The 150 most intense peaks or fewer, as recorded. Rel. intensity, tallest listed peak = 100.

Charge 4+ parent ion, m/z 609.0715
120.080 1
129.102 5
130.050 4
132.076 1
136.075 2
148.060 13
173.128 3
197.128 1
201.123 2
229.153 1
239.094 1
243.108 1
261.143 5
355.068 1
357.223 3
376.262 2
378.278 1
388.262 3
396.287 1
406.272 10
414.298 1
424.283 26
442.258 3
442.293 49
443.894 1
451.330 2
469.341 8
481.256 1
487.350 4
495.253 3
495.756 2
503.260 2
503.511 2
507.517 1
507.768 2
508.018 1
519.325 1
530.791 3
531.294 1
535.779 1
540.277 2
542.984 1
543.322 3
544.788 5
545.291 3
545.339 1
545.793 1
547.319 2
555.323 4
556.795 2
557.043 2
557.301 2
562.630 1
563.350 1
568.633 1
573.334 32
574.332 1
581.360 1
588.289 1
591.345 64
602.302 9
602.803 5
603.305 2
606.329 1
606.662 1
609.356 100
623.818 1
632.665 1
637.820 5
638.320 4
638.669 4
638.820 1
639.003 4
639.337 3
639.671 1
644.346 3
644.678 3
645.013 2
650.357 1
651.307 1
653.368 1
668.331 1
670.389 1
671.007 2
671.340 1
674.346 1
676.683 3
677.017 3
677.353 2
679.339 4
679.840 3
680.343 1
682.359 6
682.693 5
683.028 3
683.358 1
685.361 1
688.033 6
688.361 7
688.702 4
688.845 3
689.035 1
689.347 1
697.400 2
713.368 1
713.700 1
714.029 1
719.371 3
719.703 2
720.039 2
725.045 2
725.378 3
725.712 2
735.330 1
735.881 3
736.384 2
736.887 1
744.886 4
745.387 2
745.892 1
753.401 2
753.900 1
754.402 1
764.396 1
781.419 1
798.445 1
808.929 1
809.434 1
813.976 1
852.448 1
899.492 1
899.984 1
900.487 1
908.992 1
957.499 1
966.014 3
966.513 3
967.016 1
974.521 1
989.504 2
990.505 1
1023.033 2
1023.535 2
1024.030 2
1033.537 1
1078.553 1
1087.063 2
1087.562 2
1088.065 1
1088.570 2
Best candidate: SLRPKDYEVDATLKSLNNQIE
Match confidence: 99%
Modified residues: none
Error: +0.9 ppm
Bonds covered: 15 of 20
Protein: Collagen alpha-2(I) chain (COL1A2, P08123)
Residues: 1127-1147
Protein's organism: Homo sapiens
Precursor neutral mass: 2432.257 Da
Order not fixed by the main ion series: S1-L2, P4-D6, Y7-E8, T12-L13
Peaks accounted for:
- y1-H2O, 130.050
- Y immonium, 136.075
- y1, 148.060
- a2, 173.128
- b2, 201.123
- y2, 261.143
- b3, 357.223
- b8^2+, 495.253
- b8^2+ M+1, 495.756
- b9-H2O^2+, 535.779
- b9^2+, 544.788
- b9^2+ M+1, 545.291
- b9^2+ M+2, 545.793
- b15^3+, 568.633
- b10^2+, 602.302
- b10^2+ M+1, 602.803
- b10^2+ M+2, 603.305
- b16^3+, 606.329
- b16^3+ M+1, 606.662
- b11^2+, 637.820
- b11^2+ M+1, 638.320
- b11^2+ M+2, 638.820
- b17^3+, 644.346
- b17^3+ M+1, 644.678
- b17^3+ M+2, 645.013
- b12-H2O^2+, 679.339
- b12-H2O^2+ M+1, 679.840
- b12-H2O^2+ M+2, 680.343
- b18^3+, 682.359
- b18^3+ M+1, 682.693
- b18^3+ M+2, 683.028
- b18^3+ M+3, 683.358
- b6, 697.400
- b19^3+, 725.045
- b19^3+ M+1, 725.378
- b19^3+ M+2, 725.712
- b13-H2O^2+, 735.881
- b13-H2O^2+ M+1, 736.384
- b13-H2O^2+ M+2, 736.887
- b13^2+, 744.886
- b13^2+ M+1, 745.387
- b13^2+ M+2, 745.892
- b14^2+, 808.929
- b14^2+ M+1, 809.434
- b15^2+, 852.448
- b16^2+, 908.992
- b17-NH3^2+, 957.499
- b17^2+, 966.014
- b17^2+ M+1, 966.513
- b17^2+ M+2, 967.016
- b8, 989.504
- b8 M+1, 990.505
- b18^2+, 1023.033
- b18^2+ M+1, 1023.535
- b18^2+ M+2, 1024.030
- b19-NH3^2+, 1078.553
- b19^2+, 1087.063
- b19^2+ M+1, 1087.562
- b19^2+ M+2, 1088.065
- b19^2+ M+3, 1088.570

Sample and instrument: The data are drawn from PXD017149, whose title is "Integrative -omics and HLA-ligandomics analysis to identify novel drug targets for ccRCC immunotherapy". Organism of origin: Homo sapiens. Sample details: material: tumor tissue; clinical group: clear cell renal cell carcinoma; extract: HLA class II peptides (Tü39 and L243 immunoprecipitation). Digestion: none; peptides measured without protease treatment. Precursors were fragmented using HCD; instrument: LTQ Orbitrap.